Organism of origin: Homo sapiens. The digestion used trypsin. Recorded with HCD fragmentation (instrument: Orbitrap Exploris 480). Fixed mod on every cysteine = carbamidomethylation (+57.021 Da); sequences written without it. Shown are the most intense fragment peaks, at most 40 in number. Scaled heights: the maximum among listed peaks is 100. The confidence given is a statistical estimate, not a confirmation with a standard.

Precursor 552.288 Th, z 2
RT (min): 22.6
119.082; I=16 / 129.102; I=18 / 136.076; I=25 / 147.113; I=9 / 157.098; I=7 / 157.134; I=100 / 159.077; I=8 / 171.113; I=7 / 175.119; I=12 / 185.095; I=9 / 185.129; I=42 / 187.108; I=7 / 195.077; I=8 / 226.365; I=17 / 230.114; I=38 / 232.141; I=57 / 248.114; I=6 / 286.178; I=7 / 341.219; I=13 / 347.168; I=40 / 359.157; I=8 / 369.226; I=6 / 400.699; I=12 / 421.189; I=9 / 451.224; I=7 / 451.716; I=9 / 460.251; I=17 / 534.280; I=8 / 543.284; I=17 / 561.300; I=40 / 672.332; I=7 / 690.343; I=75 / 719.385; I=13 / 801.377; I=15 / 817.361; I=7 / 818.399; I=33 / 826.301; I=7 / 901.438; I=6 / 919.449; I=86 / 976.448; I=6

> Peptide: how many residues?
Residues: 10.

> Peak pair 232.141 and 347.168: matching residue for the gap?
Spacing 115.027 -> asparagine (N) with deamidation, residue mass 115.027.

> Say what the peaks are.
157.134 -> a2, 175.119 -> y1, 185.129 -> b2, 230.114 -> int(TQ), 232.141 -> y2, 286.178 -> b3, 347.168 -> y3, 359.157 -> int(TQE), 400.699 -> y7-H2O²⁺, 451.224 -> y8-H2O²⁺, 451.716 -> y8-NH3²⁺, 460.251 -> y4, 561.300 -> y5, 672.332 -> y6-H2O, 690.343 -> y6, 801.377 -> y7-NH3, 818.399 -> y7, 901.438 -> y8-H2O, 919.449 -> y8

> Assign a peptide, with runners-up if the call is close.
AITQETIN(deam)GR
Reliability: almost certain, 99%